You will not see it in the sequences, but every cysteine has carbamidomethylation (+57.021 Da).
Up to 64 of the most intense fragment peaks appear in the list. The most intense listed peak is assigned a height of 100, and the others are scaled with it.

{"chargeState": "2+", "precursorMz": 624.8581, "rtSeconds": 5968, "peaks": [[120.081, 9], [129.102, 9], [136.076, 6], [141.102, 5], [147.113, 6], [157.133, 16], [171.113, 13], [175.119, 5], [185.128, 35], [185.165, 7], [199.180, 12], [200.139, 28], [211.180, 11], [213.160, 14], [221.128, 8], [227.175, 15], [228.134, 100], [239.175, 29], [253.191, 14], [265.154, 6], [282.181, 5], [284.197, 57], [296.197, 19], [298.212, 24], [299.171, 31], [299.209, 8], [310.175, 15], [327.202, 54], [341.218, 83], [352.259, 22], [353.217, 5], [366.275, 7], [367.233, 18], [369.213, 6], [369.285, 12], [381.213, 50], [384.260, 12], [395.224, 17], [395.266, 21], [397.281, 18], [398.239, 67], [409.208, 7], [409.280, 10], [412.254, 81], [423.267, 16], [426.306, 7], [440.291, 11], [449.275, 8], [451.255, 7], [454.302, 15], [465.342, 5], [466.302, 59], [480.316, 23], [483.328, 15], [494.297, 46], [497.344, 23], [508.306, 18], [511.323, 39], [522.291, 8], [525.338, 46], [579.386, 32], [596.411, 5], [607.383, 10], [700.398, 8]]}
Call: IWNHLPDIIK - uncertain, 40% / VFTFFIISFK - outside chance, 10%
Different peptides fit this precursor.
Peaks accounted for (best match): 129.102: y1-H2O+, 147.113: y1+, 341.218: y6-NH3++, 381.213: b6++

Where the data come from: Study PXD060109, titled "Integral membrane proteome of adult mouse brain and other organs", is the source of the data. Material from Mus musculus was analysed. Sample conditions: genotype: wild type; material: lung; extract: integral membrane fraction (carbonate-extracted); time: adult. The protein sample was treated with trypsin for digestion.